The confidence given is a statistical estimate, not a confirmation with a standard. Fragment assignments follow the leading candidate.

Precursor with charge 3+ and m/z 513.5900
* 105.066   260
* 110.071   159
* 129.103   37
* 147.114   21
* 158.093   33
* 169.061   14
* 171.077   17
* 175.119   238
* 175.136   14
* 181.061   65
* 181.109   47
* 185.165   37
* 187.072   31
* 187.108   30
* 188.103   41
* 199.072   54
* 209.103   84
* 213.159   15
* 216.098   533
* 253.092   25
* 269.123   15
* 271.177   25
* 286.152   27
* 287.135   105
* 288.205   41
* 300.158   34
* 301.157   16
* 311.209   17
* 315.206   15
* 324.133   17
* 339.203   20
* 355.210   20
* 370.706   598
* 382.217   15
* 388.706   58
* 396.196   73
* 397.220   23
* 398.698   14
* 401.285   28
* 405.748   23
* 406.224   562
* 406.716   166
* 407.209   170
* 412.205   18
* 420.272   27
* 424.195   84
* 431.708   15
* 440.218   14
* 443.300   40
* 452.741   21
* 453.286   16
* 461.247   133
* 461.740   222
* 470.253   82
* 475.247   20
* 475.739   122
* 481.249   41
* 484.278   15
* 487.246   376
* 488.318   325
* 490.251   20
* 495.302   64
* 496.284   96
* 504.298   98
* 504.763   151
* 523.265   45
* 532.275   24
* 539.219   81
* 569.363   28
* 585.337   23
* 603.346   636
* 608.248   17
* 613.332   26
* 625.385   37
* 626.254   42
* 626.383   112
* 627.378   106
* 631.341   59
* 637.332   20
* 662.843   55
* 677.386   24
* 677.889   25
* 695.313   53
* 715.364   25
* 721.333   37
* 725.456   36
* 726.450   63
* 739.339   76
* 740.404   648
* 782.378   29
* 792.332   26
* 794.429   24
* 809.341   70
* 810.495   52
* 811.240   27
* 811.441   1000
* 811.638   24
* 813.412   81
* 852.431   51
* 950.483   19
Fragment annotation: y1 +R = 175.119 | y4 +YNA = 523.265 | y6 +GD = 695.313 | b6 = 532.275 | b7 +V = 631.341 | y1-NH3 = 158.093 | y7-NH3 = 792.332 | b7-H2O = 613.332
Possible identities: {"SKSTGAVVNGDYNAR": 0.90}
Mods: none; Molecular formula: C63H103N21O24; Monoisotopic mass: 1537.7485 Da; Precursor mass error: -0.2 ppm; Backbone bonds with an ion: 5 of 14; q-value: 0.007; Neutral mass: 1537.748 Da; Order not fixed by the main ion series: S1-A6, V8-N9, G10-D11, Y12-A14
Probable co-eluting peptide: SQAHDSILR, charge 2, m/z 513.77; its peaks: b2 = 216.098 | b3 = 287.135 | y2 = 288.205 | y3 = 401.285 | b4 = 424.195 | y4 = 488.318 | b5 = 539.219 | y5 = 603.346 | b6 = 626.254 | b7 = 739.339 | y6 = 740.404 | y7 = 811.441

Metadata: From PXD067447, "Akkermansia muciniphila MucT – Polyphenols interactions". Sample origin: Akkermansia muciniphila ATCC BAA-835. Recorded for this sample: strain: MucT (ATCC BAA-835); material: cells; medium: basal medium; treatment: vehicle control; time: 21 h. Peptides were generated by digestion with trypsin. Tandem mass spectra were obtained on Orbitrap Exploris 480 by means of HCD fragmentation.